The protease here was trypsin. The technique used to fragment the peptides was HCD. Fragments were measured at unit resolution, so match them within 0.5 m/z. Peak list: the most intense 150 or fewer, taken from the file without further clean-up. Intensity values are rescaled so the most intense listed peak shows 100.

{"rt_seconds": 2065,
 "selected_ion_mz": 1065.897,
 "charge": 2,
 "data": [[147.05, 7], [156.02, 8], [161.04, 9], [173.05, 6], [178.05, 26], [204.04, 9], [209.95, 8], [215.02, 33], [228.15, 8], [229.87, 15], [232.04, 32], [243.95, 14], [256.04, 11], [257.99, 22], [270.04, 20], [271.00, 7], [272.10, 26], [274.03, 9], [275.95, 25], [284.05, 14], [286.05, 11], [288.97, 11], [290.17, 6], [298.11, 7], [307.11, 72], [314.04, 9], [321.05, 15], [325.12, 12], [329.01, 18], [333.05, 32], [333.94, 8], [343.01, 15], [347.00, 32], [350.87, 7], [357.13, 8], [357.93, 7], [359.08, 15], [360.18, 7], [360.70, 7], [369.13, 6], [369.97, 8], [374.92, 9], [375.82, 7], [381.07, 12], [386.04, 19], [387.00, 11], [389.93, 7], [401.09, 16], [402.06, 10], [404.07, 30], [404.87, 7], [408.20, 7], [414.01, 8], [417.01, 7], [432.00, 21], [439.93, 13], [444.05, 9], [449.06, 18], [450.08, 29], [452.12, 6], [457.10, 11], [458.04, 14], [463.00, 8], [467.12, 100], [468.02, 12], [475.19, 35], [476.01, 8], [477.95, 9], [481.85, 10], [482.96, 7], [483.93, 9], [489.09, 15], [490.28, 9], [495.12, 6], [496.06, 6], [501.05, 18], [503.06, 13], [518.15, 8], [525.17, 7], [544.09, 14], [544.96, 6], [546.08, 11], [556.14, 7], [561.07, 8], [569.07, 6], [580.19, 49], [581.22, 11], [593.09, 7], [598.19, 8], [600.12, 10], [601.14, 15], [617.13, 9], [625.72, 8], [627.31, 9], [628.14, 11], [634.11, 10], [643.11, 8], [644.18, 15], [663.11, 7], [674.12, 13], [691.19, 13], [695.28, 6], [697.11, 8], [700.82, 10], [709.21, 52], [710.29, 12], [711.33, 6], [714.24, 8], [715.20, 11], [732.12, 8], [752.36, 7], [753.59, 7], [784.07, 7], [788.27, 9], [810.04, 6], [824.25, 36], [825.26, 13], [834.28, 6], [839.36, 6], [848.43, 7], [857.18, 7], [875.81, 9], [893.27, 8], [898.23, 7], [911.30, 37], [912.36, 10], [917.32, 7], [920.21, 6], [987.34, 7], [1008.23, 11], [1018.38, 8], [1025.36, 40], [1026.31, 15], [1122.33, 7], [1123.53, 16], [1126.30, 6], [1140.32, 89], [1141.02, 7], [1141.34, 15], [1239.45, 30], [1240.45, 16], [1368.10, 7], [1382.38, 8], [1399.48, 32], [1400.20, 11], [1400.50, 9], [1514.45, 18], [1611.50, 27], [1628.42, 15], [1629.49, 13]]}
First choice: AC(+57.02)DGVNDC(+57.02)VDNSDELC(+57.02)C(+57.02)K
How sure: 99%
Runners-up: n/a
Mods: carbamidomethylation on C2, carbamidomethylation on C8, carbamidomethylation on C16 and carbamidomethylation on C17; Molecular formula: C79H127N25O36S4; Theoretical neutral mass: 2129.7758 Da; Cleavages seen: 16 of 17; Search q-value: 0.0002; Observed mass: 2129.779 Da; Order taken from the database: A1-C2
Fragment assignments: 147.05 y1; 204.04 a2; 232.04 b2; 307.11 y2; 329.01 b3-18; 347.00 b3; 386.04 b4-18; 404.07 b4; 404.87 b4 isotope; 449.06 y3-18; 450.08 y3-17; 467.12 y3; 468.02 y3 isotope; 475.19 a5; 503.06 b5; 580.19 y4; 581.22 y4 isotope; 600.12 b6-17; 617.13 b6; 709.21 y5; 710.29 y5 isotope; 714.24 b7-18; 715.20 b7-17; 732.12 b7; 824.25 y6; 825.26 y6 isotope; 893.27 y7-18 or y15^2; 911.30 y7; 912.36 y7 isotope; 1025.36 y8; 1026.31 y8 isotope; 1122.33 y9-18; 1140.32 y9; 1239.45 y10; 1240.45 y10 isotope; 1382.38 y11-17; 1399.48 y11; 1514.45 y12; 1611.50 y13-17; 1628.42 y13; 1629.49 y13 isotope